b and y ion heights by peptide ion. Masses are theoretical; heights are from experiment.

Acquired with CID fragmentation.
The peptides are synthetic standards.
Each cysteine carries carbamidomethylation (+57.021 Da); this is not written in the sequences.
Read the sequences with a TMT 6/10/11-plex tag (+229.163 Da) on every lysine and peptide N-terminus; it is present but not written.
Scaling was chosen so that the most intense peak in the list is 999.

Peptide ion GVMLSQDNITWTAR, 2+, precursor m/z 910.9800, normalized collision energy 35
287.1917: I = 120 = b1
347.2037: I = 50 = y3
386.2601: I = 290 = b2
488.7460: I = 10 = y8^2
517.3006: I = 450 = b3
533.2831: I = 90 = y4
630.3846: I = 340 = b4
634.3307: I = 140 = y5
717.4167: I = 160 = b5
718.3536: I = 40 = y12^2
747.4148: I = 60 = y6
845.4752: I = 140 = b6
861.4577: I = 999 = y7
960.5022: I = 879 = b7
976.4847: I = 150 = y8
1074.5452: I = 160 = b8
1104.5432: I = 120 = y9
1187.6292: I = 210 = b9
1191.5753: I = 420 = y10
1288.6769: I = 130 = b10
1304.6593: I = 210 = y11
1435.6998: I = 260 = y12
1474.7562: I = 40 = b11
1534.7682: I = 50 = y13
1575.8038: I = 30 = b12
1646.8409: I = 80 = b13

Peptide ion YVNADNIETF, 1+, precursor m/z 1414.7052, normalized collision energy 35
393.2336: I = 20 = b1
492.3019: I = 120 = b2
606.3448: I = 190 = b3
677.3820: I = 150 = b4
792.4089: I = 999 = b5
809.3676: I = 20 = y7
906.4518: I = 789 = b6
1019.5359: I = 719 = b7
1022.4789: I = 10 = y9
1148.5785: I = 869 = b8
1249.6262: I = 410 = b9

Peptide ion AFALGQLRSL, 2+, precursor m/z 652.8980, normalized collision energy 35
219.1339: I = 26 = y2
301.2073: I = 276 = b1
375.2350: I = 39 = y3
429.2638: I = 26 = y8^2
448.2757: I = 289 = b2
488.3191: I = 53 = y4
502.7980: I = 13 = y9^2
519.3129: I = 500 = b3
543.8347: I = 999 = b8^2
587.3507: I = 223 = b9^2
616.3777: I = 66 = y5
632.3969: I = 539 = b4
673.3992: I = 276 = y6
689.4184: I = 145 = b5
786.4832: I = 223 = y7
817.4769: I = 473 = b6
857.5203: I = 289 = y8
930.5610: I = 197 = b7
1004.5887: I = 381 = y9